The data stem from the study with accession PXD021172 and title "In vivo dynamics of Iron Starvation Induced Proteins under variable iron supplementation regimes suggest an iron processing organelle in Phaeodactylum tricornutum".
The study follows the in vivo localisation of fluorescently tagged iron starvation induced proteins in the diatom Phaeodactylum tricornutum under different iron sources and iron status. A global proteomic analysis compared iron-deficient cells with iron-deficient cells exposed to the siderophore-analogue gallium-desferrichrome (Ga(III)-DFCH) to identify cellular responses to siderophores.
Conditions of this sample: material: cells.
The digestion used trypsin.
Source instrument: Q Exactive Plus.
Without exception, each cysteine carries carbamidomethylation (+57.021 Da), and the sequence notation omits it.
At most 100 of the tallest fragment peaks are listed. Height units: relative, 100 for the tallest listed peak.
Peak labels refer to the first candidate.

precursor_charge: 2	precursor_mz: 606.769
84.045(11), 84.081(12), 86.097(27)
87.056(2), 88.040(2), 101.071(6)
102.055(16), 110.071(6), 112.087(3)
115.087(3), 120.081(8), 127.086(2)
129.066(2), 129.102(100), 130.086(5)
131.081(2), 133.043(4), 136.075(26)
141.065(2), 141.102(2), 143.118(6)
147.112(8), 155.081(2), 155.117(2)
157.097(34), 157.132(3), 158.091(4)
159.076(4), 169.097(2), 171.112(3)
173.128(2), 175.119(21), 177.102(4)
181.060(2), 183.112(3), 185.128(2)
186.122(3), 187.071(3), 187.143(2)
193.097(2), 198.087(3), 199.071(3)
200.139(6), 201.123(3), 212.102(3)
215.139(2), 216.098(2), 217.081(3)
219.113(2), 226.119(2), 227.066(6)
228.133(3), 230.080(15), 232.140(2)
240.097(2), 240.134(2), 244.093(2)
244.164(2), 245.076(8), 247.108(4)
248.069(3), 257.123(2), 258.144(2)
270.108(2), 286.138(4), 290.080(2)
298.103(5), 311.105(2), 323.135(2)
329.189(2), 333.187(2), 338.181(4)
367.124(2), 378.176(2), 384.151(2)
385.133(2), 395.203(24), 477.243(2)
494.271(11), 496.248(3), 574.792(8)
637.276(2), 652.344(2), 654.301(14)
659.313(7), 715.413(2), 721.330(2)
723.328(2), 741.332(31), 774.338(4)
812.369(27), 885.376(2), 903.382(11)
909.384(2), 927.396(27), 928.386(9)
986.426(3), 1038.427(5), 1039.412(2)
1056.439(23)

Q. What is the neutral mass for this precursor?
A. Neutral mass: 1211.523 Da; formula: (m/z − 1.00728) × 2.

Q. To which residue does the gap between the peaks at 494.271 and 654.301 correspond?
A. The gap amounts to 160.030; the matching residue is cysteine (C) with carbamidomethylation at residue mass 160.031.

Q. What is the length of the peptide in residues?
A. The peptide is 11 residues long.

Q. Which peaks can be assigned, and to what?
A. 175.119 = y1+, 338.181 = y2+, 395.203 = y3+, 494.271 = y4+, 654.301 = y5+, 741.332 = y6+, 812.369 = y7+, 927.396 = y8+, 1056.439 = y9+, 157.097 = b2+, 286.138 = b3+, 1038.427 = b10+, 158.091 = y1-NH3+, 378.176 = y3-NH3+, 477.243 = y4-NH3+, 637.276 = y5-NH3+, 723.328 = y6-H2O+, 909.384 = y8-H2O+, 1039.412 = y9-NH3+, 129.102 = a2+, 258.144 = a3+, 131.081 = internal AS-CO, 141.065 = internal AS-H2O, 159.076 = internal AS, 187.071 = internal DA, 217.081 = internal ED-CO, 227.066 = internal ED-H2O, 245.076 = internal ED, 248.069 = internal SC, 84.045 = imm. E-H2O, 88.040 = imm. D, 102.055 = imm. E, 112.087 = imm. R-NH3, 133.043 = imm. C(cam), 136.075 = imm. Y

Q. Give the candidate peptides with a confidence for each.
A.
- GVEDASCVGYR [almost certain, 99%]
Likely interfering peptide: YM[Oxidation]EDYYTGR, charge 2, m/z 607.25; its peaks: 232.140 = y2+, 311.105 = b2+, 333.187 = y3+, 496.248 = y4+, 659.313 = y5+, 774.338 = y6+, 903.382 = y7+